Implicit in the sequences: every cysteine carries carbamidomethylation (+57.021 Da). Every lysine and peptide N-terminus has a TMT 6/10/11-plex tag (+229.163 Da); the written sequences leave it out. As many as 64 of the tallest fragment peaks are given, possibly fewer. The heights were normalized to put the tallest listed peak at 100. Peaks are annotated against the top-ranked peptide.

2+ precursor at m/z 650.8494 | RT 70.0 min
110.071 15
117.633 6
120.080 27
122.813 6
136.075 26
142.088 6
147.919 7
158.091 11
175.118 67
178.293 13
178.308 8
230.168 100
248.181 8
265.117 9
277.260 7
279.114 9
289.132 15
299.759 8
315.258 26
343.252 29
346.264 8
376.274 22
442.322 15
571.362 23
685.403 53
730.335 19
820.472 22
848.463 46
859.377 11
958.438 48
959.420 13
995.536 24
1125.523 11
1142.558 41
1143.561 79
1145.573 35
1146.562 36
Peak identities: 175.118 [y1 +R]; 730.335 [y5]; 859.377 [y6 +E]; 958.438 [y7 +V]; 343.252 [b1 +I]; 442.322 [b2 +V]; 571.362 [b3 +E]; 685.403 [b4 +N]; 848.463 [b5 +Y]; 995.536 [b6 +F]; 158.091 [y1-NH3]; 289.132 [y2-NH3]; 315.258 [a1]; 820.472 [a5]; 279.114 [internal FM]; 120.080 [imm(F)]; 136.075 [imm(Y)]; 230.168 [intact tag]
ID: IVENYFMR [very high]
Calculated monoisotopic mass: 1299.6848 Da
Matched intensity: 63%
Residues whose order the peaks leave open: none

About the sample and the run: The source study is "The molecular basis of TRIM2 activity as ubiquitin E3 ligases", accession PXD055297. Species in the dataset: Homo sapiens and Mus musculus. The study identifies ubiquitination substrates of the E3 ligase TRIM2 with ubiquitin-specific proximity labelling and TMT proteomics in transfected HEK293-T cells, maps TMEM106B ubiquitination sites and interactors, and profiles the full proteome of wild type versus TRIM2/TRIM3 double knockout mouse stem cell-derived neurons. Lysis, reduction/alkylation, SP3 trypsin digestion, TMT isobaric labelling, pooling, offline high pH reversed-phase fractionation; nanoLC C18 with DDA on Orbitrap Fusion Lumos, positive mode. Recorded for this sample: method: TMT isobaric labelling, high pH reversed-phase fractionation, nanoLC-MS/MS DDA; fraction: fraction 11. The protease here was trypsin. Note that fragmentation was by HCD.